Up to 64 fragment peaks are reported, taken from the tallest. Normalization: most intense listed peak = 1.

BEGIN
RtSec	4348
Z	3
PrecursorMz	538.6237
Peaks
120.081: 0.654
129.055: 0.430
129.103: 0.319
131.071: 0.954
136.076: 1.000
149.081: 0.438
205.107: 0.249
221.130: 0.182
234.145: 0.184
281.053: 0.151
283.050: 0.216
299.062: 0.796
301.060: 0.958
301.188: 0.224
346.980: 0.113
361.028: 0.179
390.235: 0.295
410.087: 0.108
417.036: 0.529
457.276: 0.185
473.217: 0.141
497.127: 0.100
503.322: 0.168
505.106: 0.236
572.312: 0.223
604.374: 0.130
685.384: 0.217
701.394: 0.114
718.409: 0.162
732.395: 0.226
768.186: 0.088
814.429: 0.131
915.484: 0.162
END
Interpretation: VMNQLLTEIDGVGPK
Confidence: 0.90
Elemental formula: C70H120N18O23S
Calculated mass: 1612.8494 Da
Bonds covered: 7 of 14
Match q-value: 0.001
Protein's organism: Plasmodium falciparum
Matched peaks:
129.103	y_1-H2O
301.188	y_3
457.276	y_5
473.217	b_4
572.312	y_6
685.384	y_7
814.429	y_8
915.484	y_9

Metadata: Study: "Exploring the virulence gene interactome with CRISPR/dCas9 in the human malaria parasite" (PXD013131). The sample was taken from Plasmodium falciparum 3D7. The sample: strain: 3D7. Digested with trypsin. Run on Q Exactive HF-X, fragmented with HCD.